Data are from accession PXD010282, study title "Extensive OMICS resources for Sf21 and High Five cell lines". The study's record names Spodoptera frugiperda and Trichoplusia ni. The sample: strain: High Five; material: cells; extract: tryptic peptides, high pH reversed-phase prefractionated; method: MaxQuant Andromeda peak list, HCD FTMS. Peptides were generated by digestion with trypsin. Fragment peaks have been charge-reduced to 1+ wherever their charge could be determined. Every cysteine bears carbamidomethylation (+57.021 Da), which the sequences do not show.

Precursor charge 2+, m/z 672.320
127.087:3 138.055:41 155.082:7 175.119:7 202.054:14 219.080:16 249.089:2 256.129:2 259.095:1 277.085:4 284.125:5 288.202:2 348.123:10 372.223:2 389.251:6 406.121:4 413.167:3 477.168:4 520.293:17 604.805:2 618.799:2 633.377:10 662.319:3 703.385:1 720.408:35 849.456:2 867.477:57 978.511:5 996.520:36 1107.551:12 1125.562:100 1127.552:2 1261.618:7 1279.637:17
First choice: AM[Oxidation]EEFSIMTLR
Reliability: 0.99
Calculated monoisotopic mass: 1342.6261 Da | Share of listed intensity explained: 78% | Cleavages seen: 9 of 10 | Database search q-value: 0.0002 | Protein: NFX1-type zinc finger-containing protein 1-like (LOC113498514, A0A7E5W1E6) | Residues: 632-642 | Species: Trichoplusia ni | Observed mass: 1342.625 Da
Peak assignments:
127.087 3 ?
138.055 41 ?
155.082 7 b2-CH4SO
175.119 7 y1
202.054 14 ?
219.080 16 b2
249.089 2 int M[Oxidation]E-CO
256.129 2 ?
259.095 1 int EE
277.085 4 int M[Oxidation]E
284.125 5 b3-CH4SO
288.202 2 y2
348.123 10 b3
372.223 2 y3-NH3
389.251 6 y3
406.121 4 ?
413.167 3 b4-CH4SO
477.168 4 b4
520.293 17 y4
604.805 2 ?
618.799 2 ?
633.377 10 y5
662.319 3 ?
703.385 1 y6-NH3
720.408 35 y6
849.456 2 ?
867.477 57 y7
978.511 5 y8-H2O
996.520 36 y8
1107.551 12 y9-H2O
1125.562 100 y9
1127.552 2 ?
1261.618 7 ?
1279.637 17 ?